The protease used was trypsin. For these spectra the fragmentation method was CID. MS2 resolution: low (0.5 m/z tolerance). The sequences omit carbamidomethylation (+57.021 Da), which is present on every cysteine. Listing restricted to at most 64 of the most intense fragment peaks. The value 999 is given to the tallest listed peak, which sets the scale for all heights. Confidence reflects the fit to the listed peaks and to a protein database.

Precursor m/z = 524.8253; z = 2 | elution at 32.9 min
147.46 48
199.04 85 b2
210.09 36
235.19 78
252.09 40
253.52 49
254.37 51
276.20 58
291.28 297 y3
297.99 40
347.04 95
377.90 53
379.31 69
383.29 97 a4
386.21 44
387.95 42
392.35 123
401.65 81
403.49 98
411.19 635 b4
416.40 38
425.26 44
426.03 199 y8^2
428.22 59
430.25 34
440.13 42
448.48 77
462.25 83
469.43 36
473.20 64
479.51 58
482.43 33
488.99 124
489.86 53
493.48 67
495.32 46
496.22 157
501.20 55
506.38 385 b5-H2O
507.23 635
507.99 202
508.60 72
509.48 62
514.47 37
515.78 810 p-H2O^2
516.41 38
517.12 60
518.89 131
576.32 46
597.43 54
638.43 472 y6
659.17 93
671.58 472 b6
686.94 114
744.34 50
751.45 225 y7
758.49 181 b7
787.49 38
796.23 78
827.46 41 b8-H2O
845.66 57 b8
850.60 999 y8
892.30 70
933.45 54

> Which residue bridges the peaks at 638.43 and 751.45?
They sit 113.02 apart, and that matches leucine or isoleucine (L/I) (residue mass 113.08).

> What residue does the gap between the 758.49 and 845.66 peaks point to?
The difference is 87.17, which corresponds to serine (S), residue mass 87.03.

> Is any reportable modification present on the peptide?
No, there is none to report.

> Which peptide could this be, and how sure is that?
VVVLIFSSGK
Certainty: firm, 98%